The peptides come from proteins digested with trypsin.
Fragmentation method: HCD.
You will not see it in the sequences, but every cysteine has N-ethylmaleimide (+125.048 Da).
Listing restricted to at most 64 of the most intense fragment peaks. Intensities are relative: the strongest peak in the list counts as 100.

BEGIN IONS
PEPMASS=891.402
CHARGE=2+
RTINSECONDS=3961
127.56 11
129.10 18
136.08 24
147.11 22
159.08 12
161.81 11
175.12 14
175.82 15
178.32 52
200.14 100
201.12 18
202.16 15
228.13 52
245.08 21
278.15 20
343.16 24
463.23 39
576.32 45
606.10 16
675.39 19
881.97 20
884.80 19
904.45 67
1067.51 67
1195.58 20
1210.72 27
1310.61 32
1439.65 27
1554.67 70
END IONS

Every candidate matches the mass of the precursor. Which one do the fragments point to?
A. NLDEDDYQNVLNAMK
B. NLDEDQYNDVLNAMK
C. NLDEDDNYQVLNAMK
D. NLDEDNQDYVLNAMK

B

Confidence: near certain, 99%
Peaks accounted for:
m/z 129.10: y_1-H2O
m/z 136.08: immonium Y
m/z 147.11: y_1
m/z 200.14: a_2
m/z 228.13: b_2
m/z 245.08: int(DE)
m/z 278.15: y_2
m/z 343.16: b_3
m/z 463.23: y_4
m/z 576.32: y_5
m/z 675.39: y_6
m/z 904.45: y_8
m/z 1067.51: y_9
m/z 1195.58: y_10
m/z 1310.61: y_11
m/z 1439.65: y_12
m/z 1554.67: y_13